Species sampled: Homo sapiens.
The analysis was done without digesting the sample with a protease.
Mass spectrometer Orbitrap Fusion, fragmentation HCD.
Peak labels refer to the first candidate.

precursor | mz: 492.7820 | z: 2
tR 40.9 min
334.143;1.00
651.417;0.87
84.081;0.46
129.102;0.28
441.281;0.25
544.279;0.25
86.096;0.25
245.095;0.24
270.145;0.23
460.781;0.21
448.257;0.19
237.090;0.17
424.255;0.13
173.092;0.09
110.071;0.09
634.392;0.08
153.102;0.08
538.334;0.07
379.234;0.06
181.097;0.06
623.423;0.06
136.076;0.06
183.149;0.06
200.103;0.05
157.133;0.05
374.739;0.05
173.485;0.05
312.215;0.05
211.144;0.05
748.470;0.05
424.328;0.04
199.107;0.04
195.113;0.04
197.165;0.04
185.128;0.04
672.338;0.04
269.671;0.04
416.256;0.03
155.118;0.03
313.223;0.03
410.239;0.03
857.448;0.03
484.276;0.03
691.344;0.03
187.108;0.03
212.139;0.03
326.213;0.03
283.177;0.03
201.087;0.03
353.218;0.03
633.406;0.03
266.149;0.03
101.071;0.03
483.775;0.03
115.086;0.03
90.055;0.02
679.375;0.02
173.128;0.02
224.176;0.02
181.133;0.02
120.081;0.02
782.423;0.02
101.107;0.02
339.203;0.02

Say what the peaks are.
90.055 = y1 +A, 237.090 = y2 +M[+15.9949], 334.143 = y3 +P, 544.279 = y5 +PL, 672.338 = y6 +Q, 313.223 = b3 +KLA, 441.281 = b4 +Q, 538.334 = b5 +P, 269.671 = b5^2+, 651.417 = b6 +L, 326.213 = b6^2+, 748.470 = b7 +P, 374.739 = b7^2+, 448.257 = b8^2+ +M[+15.9949], 173.092 = y2-CH4SO, 270.145 = y3-CH4SO, 679.375 = y7-CH4SO, 224.176 = b2-H2O, 424.255 = b4-NH3, 212.139 = b4-H2O^2+, 633.406 = b6-H2O, 634.392 = b6-NH3, 101.107 = a1, 623.423 = a6, 460.781 = parent-CH4SO^2+, 483.775 = parent-H2O^2+, 157.133 = internal LA-CO, 183.149 = internal PL-CO, 185.128 = internal LA, 200.103 = internal AQ, 211.144 = internal PL, 245.095 = internal PM[+15.9949], 339.203 = internal QPL, 410.239 = internal LAQP, 84.081 = imm. K-NH3, 86.096 = imm. L/I, 101.071 = imm. Q

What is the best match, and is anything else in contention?
* KLAQPLPM[+15.9949]A (prob. 0.99)

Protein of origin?
E3 ubiquitin-protein transferase MAEA (MAEA, Q7L5Y9), residues 323 to 331.

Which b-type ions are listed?
b3, b4, b5, b6, b7 and b8.